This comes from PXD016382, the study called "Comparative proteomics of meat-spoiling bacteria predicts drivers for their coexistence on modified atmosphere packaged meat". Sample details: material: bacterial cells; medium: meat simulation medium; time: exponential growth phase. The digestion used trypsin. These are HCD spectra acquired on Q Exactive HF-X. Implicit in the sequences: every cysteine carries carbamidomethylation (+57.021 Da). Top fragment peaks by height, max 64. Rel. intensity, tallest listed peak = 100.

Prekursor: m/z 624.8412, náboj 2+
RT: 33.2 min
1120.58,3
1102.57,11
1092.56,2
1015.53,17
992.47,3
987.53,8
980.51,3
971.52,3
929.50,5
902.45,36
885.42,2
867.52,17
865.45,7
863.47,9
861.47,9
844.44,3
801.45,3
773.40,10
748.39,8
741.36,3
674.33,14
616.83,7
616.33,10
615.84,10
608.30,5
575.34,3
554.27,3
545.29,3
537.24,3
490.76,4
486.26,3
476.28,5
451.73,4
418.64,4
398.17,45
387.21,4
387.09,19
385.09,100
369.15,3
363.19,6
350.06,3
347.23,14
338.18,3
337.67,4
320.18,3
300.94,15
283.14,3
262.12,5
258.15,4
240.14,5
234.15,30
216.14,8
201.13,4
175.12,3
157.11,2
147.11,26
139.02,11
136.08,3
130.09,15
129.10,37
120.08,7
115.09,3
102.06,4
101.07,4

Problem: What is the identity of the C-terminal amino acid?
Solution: Lysine, K.

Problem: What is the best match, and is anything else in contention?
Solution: {"RYPQEVELSK": "very high, 99%"}

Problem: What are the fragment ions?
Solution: 101.07 immonium Q; 102.06 immonium E; 129.10 y1-H2O; 130.09 y1-NH3; 136.08 immonium Y; 147.11 y1; 216.14 y2-H2O; 234.15 y2; 320.18 b2; 337.67 b5^2; 347.23 y3; 387.21 b6^2; 451.73 b7^2; 476.28 y4; 545.29 b4; 575.34 y5; 615.84 precursor-H2O^2; 616.33 precursor-NH3^2; 674.33 b5; 773.40 b6; 885.42 b7-NH3; 902.45 b7; 929.50 y8; 987.53 a8; 1015.53 b8; 1092.56 y9; 1102.57 b9